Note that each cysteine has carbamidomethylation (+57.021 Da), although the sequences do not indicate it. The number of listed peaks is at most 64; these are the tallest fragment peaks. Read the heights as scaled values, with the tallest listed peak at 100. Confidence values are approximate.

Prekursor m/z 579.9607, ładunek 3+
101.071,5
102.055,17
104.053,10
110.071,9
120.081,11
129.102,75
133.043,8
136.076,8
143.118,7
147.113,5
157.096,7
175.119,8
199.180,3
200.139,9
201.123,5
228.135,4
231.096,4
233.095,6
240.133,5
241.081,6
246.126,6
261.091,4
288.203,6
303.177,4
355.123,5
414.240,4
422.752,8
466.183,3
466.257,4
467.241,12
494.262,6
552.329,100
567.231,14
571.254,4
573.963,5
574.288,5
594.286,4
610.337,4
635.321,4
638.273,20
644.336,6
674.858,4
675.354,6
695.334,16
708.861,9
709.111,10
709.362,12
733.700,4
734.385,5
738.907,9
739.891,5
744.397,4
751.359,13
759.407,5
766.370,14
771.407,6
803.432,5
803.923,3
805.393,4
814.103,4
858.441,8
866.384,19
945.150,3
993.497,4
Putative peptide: KMEKELIN(deam)LATMCR (0.99)
Modified residues: deamidation on N8
Matched intensity: 23%
Backbone bonds with an ion: 9 of 13
Measured neutral mass: 1736.860 Da
Stretches of unproven order: M2-E3, K4-L6, M12-C13
Fragment assignments: 175.12 is y(1)+ | 466.18 is y(3)+ | 567.23 is y(4)+ | 638.27 is y(5)+ | 751.36 is y(6)+ | 866.38 is y(7)+ | 675.35 is y(11)++ | 805.39 is y(13)++ | 759.41 is b(6)+ | 494.26 is b(8)++ | 573.96 is p-H2O+++ | 574.29 is p-NH3+++ | 102.06 is E immonium | 104.05 is M immonium | 133.04 is C(cam) immonium

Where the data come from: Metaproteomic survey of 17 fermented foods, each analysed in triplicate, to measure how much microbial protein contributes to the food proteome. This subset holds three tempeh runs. The sample: material: tempeh; extract: SDS lysate, S-Trap tryptic peptides. The protease used was trypsin. Instrument used: Orbitrap Exploris 480. Fragmentation used: HCD.